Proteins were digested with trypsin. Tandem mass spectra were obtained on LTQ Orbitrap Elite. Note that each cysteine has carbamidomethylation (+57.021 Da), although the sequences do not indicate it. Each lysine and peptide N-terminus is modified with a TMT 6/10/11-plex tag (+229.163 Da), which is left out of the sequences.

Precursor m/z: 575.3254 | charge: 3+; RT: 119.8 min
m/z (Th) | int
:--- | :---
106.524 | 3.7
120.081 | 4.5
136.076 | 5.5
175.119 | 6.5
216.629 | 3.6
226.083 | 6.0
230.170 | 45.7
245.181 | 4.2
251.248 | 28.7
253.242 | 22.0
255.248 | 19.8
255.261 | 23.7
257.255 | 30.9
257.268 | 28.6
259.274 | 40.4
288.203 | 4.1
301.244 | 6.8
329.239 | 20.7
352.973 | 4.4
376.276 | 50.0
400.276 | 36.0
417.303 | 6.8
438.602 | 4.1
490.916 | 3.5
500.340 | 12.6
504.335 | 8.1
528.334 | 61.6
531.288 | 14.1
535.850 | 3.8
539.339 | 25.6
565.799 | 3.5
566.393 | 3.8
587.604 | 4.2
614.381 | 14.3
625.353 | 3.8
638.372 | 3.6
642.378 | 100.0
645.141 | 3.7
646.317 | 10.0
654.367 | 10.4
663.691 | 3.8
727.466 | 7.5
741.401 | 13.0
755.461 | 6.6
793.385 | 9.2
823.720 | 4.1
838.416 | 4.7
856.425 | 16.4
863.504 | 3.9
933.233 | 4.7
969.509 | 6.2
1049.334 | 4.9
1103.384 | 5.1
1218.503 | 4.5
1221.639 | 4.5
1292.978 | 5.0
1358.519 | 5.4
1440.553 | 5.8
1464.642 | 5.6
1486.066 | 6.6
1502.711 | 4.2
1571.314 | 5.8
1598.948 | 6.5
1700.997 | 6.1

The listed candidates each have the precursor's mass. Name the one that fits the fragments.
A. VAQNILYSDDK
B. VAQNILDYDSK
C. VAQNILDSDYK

Option: C; peptide: VAQNILDSDYK. Per candidate, the matched b and y ions number 8 for A, 9 for B and 11 for C.

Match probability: 99%
Peak identities: {"y1 +K": 376.276, "y2 +Y": 539.339, "y3 +D": 654.367, "y4 +S": 741.401, "y5 +D": 856.425, "y6 +L": 969.509, "b1 +V": 329.239, "b2 +A": 400.276, "b3 +Q": 528.334, "b4 +N": 642.378, "b5 +I": 755.461, "y5-H2O": 838.416, "b4-NH3": 625.353, "a1": 301.244, "a3": 500.340, "a4": 614.381, "a5": 727.466, "Imm-Y": 136.076, "whole tag": 230.170}